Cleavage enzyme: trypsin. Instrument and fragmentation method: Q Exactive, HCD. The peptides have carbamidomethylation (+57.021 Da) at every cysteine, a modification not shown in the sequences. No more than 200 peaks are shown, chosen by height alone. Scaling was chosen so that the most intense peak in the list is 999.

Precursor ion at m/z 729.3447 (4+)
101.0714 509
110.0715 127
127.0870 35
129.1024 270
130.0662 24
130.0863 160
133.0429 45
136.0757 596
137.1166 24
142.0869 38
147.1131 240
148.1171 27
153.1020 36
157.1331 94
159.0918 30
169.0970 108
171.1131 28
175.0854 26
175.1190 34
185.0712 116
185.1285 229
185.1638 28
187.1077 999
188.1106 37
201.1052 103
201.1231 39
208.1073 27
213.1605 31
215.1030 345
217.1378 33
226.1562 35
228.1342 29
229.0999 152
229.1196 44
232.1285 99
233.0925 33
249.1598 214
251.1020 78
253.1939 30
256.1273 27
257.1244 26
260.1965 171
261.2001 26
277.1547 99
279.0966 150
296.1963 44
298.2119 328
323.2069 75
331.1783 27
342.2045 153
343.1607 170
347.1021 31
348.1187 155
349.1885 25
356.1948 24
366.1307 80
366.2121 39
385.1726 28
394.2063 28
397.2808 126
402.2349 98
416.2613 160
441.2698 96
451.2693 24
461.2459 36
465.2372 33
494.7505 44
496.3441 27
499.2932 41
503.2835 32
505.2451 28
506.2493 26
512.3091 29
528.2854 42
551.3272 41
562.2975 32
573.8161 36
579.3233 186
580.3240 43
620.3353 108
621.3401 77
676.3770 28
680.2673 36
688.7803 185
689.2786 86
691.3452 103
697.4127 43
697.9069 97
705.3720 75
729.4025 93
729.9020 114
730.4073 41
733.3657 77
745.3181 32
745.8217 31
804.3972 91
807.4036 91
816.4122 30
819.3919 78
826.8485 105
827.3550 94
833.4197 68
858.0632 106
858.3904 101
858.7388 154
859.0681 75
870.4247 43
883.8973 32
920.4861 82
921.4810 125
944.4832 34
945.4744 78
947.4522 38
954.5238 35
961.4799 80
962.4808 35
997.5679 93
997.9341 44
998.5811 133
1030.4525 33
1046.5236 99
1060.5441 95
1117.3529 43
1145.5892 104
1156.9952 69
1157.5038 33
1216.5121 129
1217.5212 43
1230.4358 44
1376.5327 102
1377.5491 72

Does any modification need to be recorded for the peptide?
No modifications to list.

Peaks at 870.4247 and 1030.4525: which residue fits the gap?
Gap 160.0278: cysteine (C) with carbamidomethylation, residue mass 160.0306.

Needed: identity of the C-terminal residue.
The residue is lysine (K).

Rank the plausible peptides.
{"DVQPPKQQPMIYICGECHTENEIK": "99%"}

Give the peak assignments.
101.0714 -> Imm-Q | 110.0715 -> Imm-H | 129.1024 -> y1-18 | 130.0863 -> y1-17 | 133.0429 -> Imm-C(cam) | 136.0757 -> Imm-Y | 147.1131 -> y1 | 148.1171 -> y1+i | 187.1077 -> a2 | 188.1106 -> a2+i | 215.1030 -> b2 | 260.1965 -> y2 | 261.2001 -> y2+i | 323.2069 -> internal PPK | 343.1607 -> b3 | 347.1021 -> internal CGE | 461.2459 -> b8(2+) | 503.2835 -> y4 | 505.2451 -> internal PMIY | 579.3233 -> internal PPKQQ | 580.3240 -> internal PPKQQ+i | 676.3770 -> internal PPKQQP | 680.2673 -> y11-17(2+) | 688.7803 -> y11(2+) | 689.2786 -> y11(2+)+i | 733.3657 -> y6 | 745.3181 -> y12(2+) | 745.8217 -> y12(2+)+i | 826.8485 -> y13(2+) | 827.3550 -> y13(2+)+i | 858.0632 -> y21(3+) | 858.3904 -> y21(3+)+i | 870.4247 -> y7 | 921.4810 -> b8 | 1030.4525 -> y8 | 1216.5121 -> y10 | 1217.5212 -> y10+i | 1376.5327 -> y11